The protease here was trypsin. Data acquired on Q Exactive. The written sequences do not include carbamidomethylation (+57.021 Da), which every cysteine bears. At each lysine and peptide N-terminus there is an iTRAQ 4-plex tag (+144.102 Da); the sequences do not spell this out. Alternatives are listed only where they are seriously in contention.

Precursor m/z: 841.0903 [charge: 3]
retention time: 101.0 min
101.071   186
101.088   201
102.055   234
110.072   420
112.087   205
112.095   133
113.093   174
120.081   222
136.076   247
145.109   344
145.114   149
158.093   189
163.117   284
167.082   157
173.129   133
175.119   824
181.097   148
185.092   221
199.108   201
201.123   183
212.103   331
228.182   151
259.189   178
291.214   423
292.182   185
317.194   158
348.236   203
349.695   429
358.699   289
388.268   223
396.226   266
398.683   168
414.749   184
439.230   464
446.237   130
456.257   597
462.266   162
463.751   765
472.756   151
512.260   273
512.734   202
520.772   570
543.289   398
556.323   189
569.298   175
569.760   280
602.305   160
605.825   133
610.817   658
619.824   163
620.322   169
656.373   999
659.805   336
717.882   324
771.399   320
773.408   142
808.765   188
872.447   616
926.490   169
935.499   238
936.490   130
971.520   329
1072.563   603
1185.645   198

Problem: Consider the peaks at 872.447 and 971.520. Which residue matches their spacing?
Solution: The gap amounts to 99.073; the matching residue is valine (V) at residue mass 99.068.

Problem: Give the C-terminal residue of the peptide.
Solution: Arginine, written R.

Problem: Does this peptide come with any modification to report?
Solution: The answer is yes: phosphorylation on S4.

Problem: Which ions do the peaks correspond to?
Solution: R-NH3 immonium (112.087); whole tag (145.109); y1-NH3 (158.093); internal SP-H2O (167.082); internal TV-CO (173.129); y1 (175.119); internal PT-H2O (181.097); internal SP (185.092); internal PT (199.108); internal TV (201.123); internal NP (212.103); b4-H3PO4++ (292.182); b5-H3PO4++ (349.695); b5++ (398.683); y4-NH3 (439.230); y4 (456.257); b7-H3PO4++ (463.751); b7++ (512.734); b8-H3PO4++ (520.772); y5 (543.289); b9-H3PO4++ (569.298); b8++ (569.760); b10-H3PO4++ (619.824); b10-H3PO4++ 13C (620.322); y6 (656.373); b10-H2O++ (659.805); y7 (771.399); y8 (872.447); b7-H3PO4 (926.490); y9 (971.520); y10 (1072.563); y11 (1185.645)

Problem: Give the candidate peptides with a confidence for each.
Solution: {"RRGS(ph)DIDNPTLTVTDISPPSR": "near certain, 99%"}